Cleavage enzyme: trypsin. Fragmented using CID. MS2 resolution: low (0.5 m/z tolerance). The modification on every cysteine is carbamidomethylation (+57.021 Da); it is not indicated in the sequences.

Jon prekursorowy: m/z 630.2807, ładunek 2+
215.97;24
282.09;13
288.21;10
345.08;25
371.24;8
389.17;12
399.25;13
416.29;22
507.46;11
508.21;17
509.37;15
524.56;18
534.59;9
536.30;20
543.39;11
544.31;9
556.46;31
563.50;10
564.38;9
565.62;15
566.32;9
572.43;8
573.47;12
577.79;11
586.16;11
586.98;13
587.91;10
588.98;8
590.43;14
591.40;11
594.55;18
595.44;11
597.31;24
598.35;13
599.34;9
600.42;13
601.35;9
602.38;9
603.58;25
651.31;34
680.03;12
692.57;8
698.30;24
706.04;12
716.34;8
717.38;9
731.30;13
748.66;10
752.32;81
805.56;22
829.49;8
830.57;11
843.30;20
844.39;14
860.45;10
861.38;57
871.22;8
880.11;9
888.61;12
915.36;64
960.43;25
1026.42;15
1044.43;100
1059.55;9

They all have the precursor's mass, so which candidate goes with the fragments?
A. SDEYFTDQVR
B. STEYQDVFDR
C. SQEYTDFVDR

SQEYTDFVDR (C). Totals of matched b and y ions: 1 for A, 3 for B and 11 for C.

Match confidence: confident
Ions assigned: 215.97 [b2] | 345.08 [b3] | 389.17 [y3] | 508.21 [b4] | 536.30 [y4] | 586.98 [y9^2+] | 651.31 [y5] | 752.32 [y6] | 871.22 [b7] | 915.36 [y7] | 1026.42 [y8-H2O] | 1044.43 [y8]